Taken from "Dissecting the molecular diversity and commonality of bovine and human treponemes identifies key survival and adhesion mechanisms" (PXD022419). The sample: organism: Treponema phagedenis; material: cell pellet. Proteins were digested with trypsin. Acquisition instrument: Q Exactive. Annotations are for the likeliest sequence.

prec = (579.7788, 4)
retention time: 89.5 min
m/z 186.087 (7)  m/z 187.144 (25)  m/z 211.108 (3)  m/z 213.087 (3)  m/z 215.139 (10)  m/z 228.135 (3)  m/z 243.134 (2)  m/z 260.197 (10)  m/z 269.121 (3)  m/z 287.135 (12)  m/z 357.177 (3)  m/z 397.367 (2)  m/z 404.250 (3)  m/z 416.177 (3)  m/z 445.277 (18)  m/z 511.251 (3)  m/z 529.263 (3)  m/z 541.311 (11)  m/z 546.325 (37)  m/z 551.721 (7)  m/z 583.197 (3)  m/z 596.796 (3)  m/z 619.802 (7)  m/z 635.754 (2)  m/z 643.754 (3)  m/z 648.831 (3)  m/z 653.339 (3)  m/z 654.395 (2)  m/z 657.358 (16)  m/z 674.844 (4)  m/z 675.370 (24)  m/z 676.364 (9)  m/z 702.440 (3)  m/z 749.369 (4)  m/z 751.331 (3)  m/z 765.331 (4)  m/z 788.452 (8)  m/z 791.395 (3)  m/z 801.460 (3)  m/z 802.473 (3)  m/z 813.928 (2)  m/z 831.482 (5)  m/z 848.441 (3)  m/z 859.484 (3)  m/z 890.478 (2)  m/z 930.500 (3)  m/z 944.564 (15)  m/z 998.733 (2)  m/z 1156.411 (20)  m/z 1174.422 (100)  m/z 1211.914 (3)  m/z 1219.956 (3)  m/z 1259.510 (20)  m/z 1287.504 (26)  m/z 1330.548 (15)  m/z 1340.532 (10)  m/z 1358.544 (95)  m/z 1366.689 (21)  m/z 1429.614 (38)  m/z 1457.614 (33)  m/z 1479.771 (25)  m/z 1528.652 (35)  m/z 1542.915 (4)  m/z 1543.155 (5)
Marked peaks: 260.197 [y2 +IK], 445.277 [y4 +GQ], 546.325 [y5 +T], 675.370 [y6 +E], 788.452 [y7 +L], 859.484 [y8 +A], 1366.689 [y13], 1479.771 [y14 +I], 813.928 [y15++ +F], 1174.422 [b11], 1287.504 [b12 +L], 1358.544 [b13 +A], 1457.614 [b14 +V], 1528.652 [b15 +A], 657.358 [y6-H2O], 674.844 [y13-H2O++], 1156.411 [b11-H2O], 1340.532 [b13-H2O], 1259.510 [a12], 1330.548 [a13], 1429.614 [a14], 186.087 [GQ internal], 215.139 [LE-CO internal], 243.134 [LE internal], 287.135 [TGQ internal], 416.177 [ETGQ internal]
Candidates: {"SGETEDAFIADLAVALETGQIK, carrying a calcium ion in place of two protons (+37.947 Da) at an undetermined site": 0.90}
Precursor neutral mass: 2315.086 Da